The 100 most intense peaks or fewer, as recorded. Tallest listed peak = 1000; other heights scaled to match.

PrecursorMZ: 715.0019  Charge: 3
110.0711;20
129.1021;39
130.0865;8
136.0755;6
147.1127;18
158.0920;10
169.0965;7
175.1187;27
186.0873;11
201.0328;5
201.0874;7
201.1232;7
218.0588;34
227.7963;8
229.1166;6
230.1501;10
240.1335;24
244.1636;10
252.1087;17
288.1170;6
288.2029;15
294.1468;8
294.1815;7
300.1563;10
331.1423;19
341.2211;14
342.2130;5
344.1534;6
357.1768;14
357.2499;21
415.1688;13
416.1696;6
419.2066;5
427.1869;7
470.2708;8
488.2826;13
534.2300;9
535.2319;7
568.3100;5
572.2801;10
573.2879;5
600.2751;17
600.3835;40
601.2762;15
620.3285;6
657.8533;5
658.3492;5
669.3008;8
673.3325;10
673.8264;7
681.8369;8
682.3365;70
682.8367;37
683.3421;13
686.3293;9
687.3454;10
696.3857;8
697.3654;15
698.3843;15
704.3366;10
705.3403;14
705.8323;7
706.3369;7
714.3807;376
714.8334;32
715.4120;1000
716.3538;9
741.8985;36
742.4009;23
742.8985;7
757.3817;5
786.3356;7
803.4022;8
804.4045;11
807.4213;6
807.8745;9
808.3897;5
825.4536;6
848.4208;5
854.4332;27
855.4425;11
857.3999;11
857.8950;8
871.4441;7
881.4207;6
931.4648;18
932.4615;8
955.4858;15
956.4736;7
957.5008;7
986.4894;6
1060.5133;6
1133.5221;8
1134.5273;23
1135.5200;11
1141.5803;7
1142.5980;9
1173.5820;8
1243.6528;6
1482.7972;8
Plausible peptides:
- GC[Carbamidomethyl]LVVEDNDSVTPHDETKK (0.99)
Modifications: carbamidomethylation on C2
Explained intensity: 9%
Bond coverage: 10 of 18
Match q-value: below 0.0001
Protein's organism: Mus musculus
Residues whose order the peaks leave open: G1-C2, E6-D9, S10-V11, D15-K18
Peak identities: 147.11 y1 | 620.33 y5 | 757.38 y6 | 854.43 y7 | 955.49 y8 | 1141.58 y10 | 807.87 y14^2 | 857.40 y15^2 | 218.06 b2 | 331.14 b3 | 129.10 y1-H2O | 130.09 y1-NH3 | 419.21 y7-NH3^2 | 110.07 imm H | 855.44 y7 13C | 857.90 y15^2 13C
Likely interfering peptide: RFDDAVVQSDM[Oxidation]K, charge 2, m/z 713.83; its peaks: 294.15 y2 | 534.23 b4 | 704.34 b6 | 803.40 b7 | 931.46 b8 | 1133.52 b10

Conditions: Sample: Mus musculus. The protease here was trypsin. Tandem mass spectra were obtained on Orbitrap Exploris 480 by means of HCD fragmentation.